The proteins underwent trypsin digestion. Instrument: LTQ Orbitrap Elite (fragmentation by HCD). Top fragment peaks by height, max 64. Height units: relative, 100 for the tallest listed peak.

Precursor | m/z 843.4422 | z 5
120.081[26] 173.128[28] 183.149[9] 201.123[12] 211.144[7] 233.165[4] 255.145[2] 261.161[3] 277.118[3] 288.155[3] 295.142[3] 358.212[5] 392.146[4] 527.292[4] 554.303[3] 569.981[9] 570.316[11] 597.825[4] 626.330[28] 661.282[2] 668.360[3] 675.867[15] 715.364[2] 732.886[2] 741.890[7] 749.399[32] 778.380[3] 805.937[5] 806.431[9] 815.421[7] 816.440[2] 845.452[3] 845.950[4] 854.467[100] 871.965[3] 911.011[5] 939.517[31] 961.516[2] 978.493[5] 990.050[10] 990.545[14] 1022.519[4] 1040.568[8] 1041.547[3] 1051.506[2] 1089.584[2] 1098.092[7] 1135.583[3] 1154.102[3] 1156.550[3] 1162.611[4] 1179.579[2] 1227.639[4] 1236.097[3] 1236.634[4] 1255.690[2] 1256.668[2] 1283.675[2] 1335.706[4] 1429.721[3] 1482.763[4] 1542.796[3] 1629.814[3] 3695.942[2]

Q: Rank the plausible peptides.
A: SLSSFSVNRPFLFFIFEDTTGLPLFVGSVRNPNPSAPR
Probability correct: 99%

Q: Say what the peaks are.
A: y16++ = 854.467; y14++ = 749.399; y18++ = 939.517; y12++ = 626.330; a2 = 173.128; immonium F = 120.081; y13++ = 675.867; y19++ isotope = 990.545; b2 = 201.123; y16+++ isotope = 570.316; y19++ = 990.050; b14-H2O++ = 806.431; y16+++ = 569.981; internal LP-CO = 183.149; y20++ = 1040.568; y21++ = 1098.092; internal LP = 211.144; b13++ = 741.890; b14++ = 815.421; y15++ = 805.937; b9 = 978.493; internal PFL = 358.212; y17++ = 911.011; y5 = 527.292; internal FED = 392.146; b12 = 1335.706; y22++ = 1162.611; y16-NH3++ = 845.950; internal FL-CO = 233.165; y23-NH3++ = 1227.639; b13 = 1482.763; y11++ = 597.825; internal FL = 261.161; b12++ = 668.360; y22-NH3++ = 1154.102; internal FE = 277.118; y16-H2O++ = 845.452; b15++ = 871.965; b3 = 288.155; y10++ = 554.303; internal FF = 295.142; b13-H2O++ = 732.886; y10-H2O = 1089.584; y2-NH3 = 255.145; y24-H2O++ = 1283.675

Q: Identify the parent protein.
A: Alpha-2-antiplasmin (SERPINF2, P08697), residues 405 to 442.

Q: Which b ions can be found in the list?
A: b2, b3, b9, b12, b13, b14 and b15.

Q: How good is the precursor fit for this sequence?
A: Theoretical m/z = 843.4432, thus error = -1.2 ppm.

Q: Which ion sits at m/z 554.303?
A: m/z 554.303 corresponds to y10++, i.e. the last 10 residues (VRNPNPSAPR), charge 2+.